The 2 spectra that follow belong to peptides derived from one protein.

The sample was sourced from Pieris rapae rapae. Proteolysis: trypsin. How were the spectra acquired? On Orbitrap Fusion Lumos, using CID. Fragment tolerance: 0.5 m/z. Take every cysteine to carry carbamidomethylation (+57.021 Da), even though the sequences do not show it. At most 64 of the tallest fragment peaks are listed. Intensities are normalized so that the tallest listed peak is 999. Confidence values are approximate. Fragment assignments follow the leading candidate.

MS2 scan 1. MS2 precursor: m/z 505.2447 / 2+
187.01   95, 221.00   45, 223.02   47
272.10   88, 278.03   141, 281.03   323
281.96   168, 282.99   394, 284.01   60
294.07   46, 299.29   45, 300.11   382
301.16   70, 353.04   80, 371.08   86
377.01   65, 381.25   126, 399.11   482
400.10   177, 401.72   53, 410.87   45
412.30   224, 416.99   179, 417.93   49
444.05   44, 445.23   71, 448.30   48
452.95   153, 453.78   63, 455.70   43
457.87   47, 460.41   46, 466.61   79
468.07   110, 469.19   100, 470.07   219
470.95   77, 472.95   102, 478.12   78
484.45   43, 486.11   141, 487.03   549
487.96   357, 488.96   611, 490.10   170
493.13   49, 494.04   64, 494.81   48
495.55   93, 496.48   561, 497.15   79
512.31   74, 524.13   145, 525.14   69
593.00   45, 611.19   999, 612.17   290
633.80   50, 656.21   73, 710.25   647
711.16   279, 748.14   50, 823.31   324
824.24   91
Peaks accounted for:
  187.01 b2
  272.10 a3
  300.11 b3
  377.01 y3
  399.11 b4
  400.10 b4 isotope
  412.30 y7^2+
  468.07 b5-18
  486.11 b5
  496.48 prec-18^2+
  524.13 y4
  611.19 y5
  612.17 y5 isotope
  710.25 y6
  711.16 y6 isotope
  823.31 y7
  824.24 y7 isotope
Sequence: ADIVSFDDK [99%]

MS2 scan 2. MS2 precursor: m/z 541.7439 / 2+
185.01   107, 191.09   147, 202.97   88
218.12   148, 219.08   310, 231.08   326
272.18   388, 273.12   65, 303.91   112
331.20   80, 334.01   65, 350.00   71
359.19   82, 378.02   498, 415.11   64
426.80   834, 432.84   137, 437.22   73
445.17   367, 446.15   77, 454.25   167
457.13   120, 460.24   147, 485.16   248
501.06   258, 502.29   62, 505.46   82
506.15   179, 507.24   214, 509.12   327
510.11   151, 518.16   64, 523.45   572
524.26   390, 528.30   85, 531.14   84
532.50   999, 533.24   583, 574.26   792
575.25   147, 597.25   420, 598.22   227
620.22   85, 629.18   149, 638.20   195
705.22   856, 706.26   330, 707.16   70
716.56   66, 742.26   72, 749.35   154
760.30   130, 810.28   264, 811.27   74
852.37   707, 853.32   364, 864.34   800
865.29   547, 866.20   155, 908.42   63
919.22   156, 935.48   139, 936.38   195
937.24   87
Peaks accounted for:
  202.97 a2
  218.12 y2
  231.08 b2
  331.20 y3
  350.00 a3
  378.02 b3
  426.80 y7^2+
  445.17 y4
  446.15 y4 isotope
  509.12 b4
  510.11 b4 isotope
  532.50 prec-18^2+
  574.26 y5
  575.25 y5 isotope
  620.22 b5-18
  638.20 b5
  705.22 y6
  706.26 y6 isotope
  852.37 y7
  853.32 y7 isotope
  908.42 a8
  919.22 b8-17
  936.38 b8
  937.24 b8 isotope
Sequence: DDFMENIAK [99%]

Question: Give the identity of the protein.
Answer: Uncharacterized protein (A0A220K8L8).

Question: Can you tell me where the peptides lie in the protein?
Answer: DDFMENIAK (51-59), ADIVSFDDK (116-124).

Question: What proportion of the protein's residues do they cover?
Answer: 18 of the 206 residues, or 9%.